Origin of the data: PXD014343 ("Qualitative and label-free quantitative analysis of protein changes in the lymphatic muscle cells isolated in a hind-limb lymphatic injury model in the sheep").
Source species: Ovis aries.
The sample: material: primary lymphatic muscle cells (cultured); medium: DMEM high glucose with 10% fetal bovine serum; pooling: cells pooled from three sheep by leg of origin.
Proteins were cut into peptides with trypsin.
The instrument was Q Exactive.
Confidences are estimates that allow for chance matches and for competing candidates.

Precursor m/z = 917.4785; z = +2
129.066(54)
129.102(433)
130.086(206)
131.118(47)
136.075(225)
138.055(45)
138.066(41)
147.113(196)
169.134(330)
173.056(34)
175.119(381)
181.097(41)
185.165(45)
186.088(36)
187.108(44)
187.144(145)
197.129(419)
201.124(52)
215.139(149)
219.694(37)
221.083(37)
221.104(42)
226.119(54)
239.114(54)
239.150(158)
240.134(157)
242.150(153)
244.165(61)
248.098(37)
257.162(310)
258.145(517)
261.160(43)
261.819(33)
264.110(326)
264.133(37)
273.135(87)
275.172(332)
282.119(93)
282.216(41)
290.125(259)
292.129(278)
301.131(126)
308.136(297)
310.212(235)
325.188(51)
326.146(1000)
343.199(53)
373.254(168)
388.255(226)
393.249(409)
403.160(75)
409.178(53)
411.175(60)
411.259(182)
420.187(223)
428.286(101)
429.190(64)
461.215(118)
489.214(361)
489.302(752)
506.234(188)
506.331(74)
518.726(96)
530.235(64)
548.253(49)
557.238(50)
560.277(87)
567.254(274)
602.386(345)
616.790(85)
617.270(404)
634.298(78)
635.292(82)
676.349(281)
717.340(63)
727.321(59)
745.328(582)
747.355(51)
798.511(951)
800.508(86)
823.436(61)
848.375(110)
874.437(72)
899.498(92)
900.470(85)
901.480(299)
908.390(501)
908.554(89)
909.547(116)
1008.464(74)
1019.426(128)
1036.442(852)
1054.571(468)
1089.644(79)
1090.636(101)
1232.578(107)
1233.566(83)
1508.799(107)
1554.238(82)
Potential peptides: {"STHYQQYQPVITLQK": "firm"}
Formula: C83H128N22O25 | Error: +0.2 ppm | Intensity explained: 69%
Ion assignments: y1 +K 147.113, y2 +Q 275.172, y3 +L 388.255, y4 +T 489.302, y5 +I 602.386, y7 +PV 798.511, y9 +YQ 1089.644, y12 +YQQ 1508.799, y13(2+) +H 823.436, b3 +STH 326.146, b4 +Y 489.214, b5 +Q 617.270, b6 +Q 745.328, b7 +Y 908.390, b8 +Q 1036.442, b8(2+) 518.726, b9(2+) +P 567.254, b10 +V 1232.578, b10(2+) 616.790, y1-H2O 129.102, y1-NH3 130.086, y2-H2O 257.162, y2-NH3 258.145, y8-H2O 908.554, y8-NH3 909.547, b3-H2O 308.136, b6-H2O 727.321, b8-NH3 1019.426, a4 461.215, int PV-CO 169.134, int IT-CO 187.144, int PV 197.129, int IT 215.139, int TH-H2O 221.104, int QP 226.119, int TH 239.114, int LQ 242.150, int YQ-CO 264.133, int HY-CO 273.135, int YQ 292.129, int HY 301.131, int PVI 310.212, int QPV 325.188, int TLQ 343.199, int PVIT 411.259, int YQQ 420.187, int HYQ 429.190, int THYQ 530.235, imm. Y 136.075